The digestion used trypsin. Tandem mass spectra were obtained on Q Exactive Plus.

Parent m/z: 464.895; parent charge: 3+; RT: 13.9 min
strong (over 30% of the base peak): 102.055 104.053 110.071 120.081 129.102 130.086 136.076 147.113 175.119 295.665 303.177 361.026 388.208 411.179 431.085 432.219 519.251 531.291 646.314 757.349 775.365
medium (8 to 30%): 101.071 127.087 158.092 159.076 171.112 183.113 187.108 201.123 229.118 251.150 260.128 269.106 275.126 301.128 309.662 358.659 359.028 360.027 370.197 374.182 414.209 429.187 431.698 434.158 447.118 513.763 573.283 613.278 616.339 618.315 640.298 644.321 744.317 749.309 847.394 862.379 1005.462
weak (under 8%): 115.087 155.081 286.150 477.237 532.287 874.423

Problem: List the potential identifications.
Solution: IHHMVEDVEQR
Match confidence: 0.99

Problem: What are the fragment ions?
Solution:
175.119 → y1
303.177 → y2
432.219 → y3
531.291 → y4
646.314 → y5
775.365 → y6
874.423 → y7
1005.462 → y8
640.298 → y10(2+)
251.150 → b2
388.208 → b3
519.251 → b4
260.128 → b4(2+)
618.315 → b5
309.662 → b5(2+)
374.182 → b6(2+)
862.379 → b7
431.698 → b7(2+)
158.092 → y1-17
286.150 → y2-17
414.209 → y3-18
757.349 → y6-18
370.197 → b3-18
201.123 → internal VE-28
229.118 → internal VE
269.106 → internal HM
275.126 → internal HH
101.071 → Q immonium
102.055 → E immonium
104.053 → M immonium
110.071 → H immonium